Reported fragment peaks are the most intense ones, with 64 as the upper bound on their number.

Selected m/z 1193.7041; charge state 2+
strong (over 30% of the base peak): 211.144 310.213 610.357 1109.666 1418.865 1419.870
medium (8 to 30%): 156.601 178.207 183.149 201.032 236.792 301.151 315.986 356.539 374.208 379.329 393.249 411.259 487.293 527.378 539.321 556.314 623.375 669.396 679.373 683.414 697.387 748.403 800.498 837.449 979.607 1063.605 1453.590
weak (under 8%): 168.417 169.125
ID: [Delta:H(2)C(2)]-ALVTQASSAIPVIPLYISLLYK (toss-up, 40%)
Neutral mass: 2385.394 Da
Fragment matches: {"183.15": "a2", "211.14": "b2", "301.15": "internal-TQA", "310.21": "b3", "374.21": "internal-PLY", "393.25": "b4-H2O", "411.26": "b4", "487.29": "internal-IPLY", "539.32": "b5", "610.36": "b6", "623.38": "y5", "669.40": "a7", "679.37": "b7-H2O", "683.41": "internal-PVIPLY", "697.39": "b7", "837.45": "b9-H2O", "1109.67": "y9", "1418.87": "y12", "1419.87": "y12 iso1"}

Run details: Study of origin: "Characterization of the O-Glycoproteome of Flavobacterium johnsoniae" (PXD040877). Biological source: Flavobacterium johnsoniae UW101. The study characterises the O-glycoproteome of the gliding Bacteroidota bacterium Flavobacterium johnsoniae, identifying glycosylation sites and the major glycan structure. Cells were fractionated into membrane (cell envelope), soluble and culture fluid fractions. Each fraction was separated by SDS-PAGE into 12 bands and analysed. Experimental condition: strain: UW101; extract: SDS-PAGE gel bands, trypsin digest. Protease used: trypsin. For these measurements the instrument was Orbitrap Fusion Lumos.